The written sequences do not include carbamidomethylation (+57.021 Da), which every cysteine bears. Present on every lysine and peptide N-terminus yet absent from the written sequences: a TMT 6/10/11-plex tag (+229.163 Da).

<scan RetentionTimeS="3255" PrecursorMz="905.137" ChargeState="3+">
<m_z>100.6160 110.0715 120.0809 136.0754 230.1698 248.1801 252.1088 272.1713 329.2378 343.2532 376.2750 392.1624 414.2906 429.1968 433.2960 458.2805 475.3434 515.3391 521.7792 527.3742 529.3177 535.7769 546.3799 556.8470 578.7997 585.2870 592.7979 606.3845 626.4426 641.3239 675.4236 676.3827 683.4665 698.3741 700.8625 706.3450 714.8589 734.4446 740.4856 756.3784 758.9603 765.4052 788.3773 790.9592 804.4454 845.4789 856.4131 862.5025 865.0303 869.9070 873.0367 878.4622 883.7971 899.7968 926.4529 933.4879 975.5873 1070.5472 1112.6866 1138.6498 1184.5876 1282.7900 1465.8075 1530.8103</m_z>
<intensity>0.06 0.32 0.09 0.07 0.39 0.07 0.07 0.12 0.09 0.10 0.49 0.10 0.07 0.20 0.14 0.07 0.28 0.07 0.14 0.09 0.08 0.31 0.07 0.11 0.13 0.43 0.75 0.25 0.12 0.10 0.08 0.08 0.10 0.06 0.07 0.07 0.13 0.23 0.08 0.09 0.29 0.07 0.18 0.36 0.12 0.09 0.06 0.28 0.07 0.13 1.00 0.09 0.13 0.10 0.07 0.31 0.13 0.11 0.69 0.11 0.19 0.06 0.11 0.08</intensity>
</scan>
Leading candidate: VEAFQEHNPFM(ox)YLQQMVK [0.99]
PTMs: oxidation on M11
Chemical formula: C118[13C]8H191N27[15N]2O33S2
Monoisotopic mass: 2712.3810 Da
Backbone bonds with an ion: 17 of 17
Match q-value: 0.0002
Species: Oceanidesulfovibrio marinus
Fragment ions: 592.7979 -> b8++; 376.2750 -> y1; 230.1698 -> tag ion; 110.0715 -> imm(H); 535.7769 -> b7++; 933.4879 -> b6; 475.3434 -> y2; 862.5025 -> y5; 606.3845 -> y3; 734.4446 -> y4; 1184.5876 -> b8; 788.3773 -> b11++; 883.7971 -> p-CH4SO+++; 869.9070 -> b12++; 714.8589 -> b10++; 975.5873 -> y6; 804.4454 -> b5; 1070.5472 -> b7; 1465.8075 -> y10-CH4SO; 1138.6498 -> y7; 392.1624 -> internal PFM(ox); 641.3239 -> b9++; 120.0809 -> imm(F); 329.2378 -> b1; 845.4789 -> y5-NH3; 529.3177 -> b3; 676.3827 -> b4; 458.2805 -> b2; 252.1088 -> internal HN; 926.4529 -> b13++; 706.3450 -> b10-NH3++; 136.0754 -> imm(Y); 765.4052 -> y10++

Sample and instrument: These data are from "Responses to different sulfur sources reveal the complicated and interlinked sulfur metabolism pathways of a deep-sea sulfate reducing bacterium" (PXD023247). Sampled organism(s): Oceanidesulfovibrio marinus. The sample: run type: fraction series; strain: CS1; material: cells. The enzyme used for digestion was trypsin. The instrument in this experiment was Q Exactive Plus; ions were fragmented by HCD.